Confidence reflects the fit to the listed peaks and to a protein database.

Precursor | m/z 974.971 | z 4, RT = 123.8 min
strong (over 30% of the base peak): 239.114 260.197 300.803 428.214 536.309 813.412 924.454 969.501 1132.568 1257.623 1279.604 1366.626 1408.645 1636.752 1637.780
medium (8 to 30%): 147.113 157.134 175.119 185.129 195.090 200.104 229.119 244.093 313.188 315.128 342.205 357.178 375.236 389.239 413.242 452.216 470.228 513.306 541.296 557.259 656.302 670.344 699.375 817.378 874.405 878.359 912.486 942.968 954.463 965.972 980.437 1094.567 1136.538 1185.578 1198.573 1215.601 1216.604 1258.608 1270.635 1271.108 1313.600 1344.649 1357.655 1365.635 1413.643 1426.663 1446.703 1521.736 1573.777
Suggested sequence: THSDSKPYGPTSVGLDFSLPGMEHVYGIPEHADSLR (prob. 90%)
Modifications: none | Elemental formula: C172H258N46O56S | Monoisotopic mass: 3895.8476 Da | Matched intensity: 21%
What each peak is:
- 175.12: y1
- 239.11: b2
- 375.24: y3
- 656.30: b6
- 670.34: y12-NH3 2+
- 924.45: y8
- 954.46: y17 2+
- 1094.57: y10
- 1136.54: b32 3+
- 1185.58: y21 2+
- 1257.62: y11
- 1270.64: y23 2+
- 1271.11: b24 2+
- 1357.66: b13
Further peaks fit a co-eluting peptide: IAQDLEM(ox)YGVNYFEIK (2+), giving y1 147.11, b2 185.13, y2 260.20, b3 313.19, y3 389.24, b4 428.21, y4 536.31, b5 541.30, y5 699.38, y6 813.41, b7 817.38, y7 912.49, y8 969.50, b8 980.44, y9 1132.57, y10 1279.60, y11 1408.65, b12 1413.64, y12 1521.74, y13 1636.75

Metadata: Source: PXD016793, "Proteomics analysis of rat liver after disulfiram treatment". The sample was sourced from Rattus norvegicus. Experimental condition: strain: Sprague-Dawley; material: liver; treatment: none (standard diet alone); dose: 0 mg/kg body weight; medium: standard diet; time: 12 weeks. Enzyme used for proteolysis: trypsin. Recorded with HCD fragmentation (instrument: Q Exactive).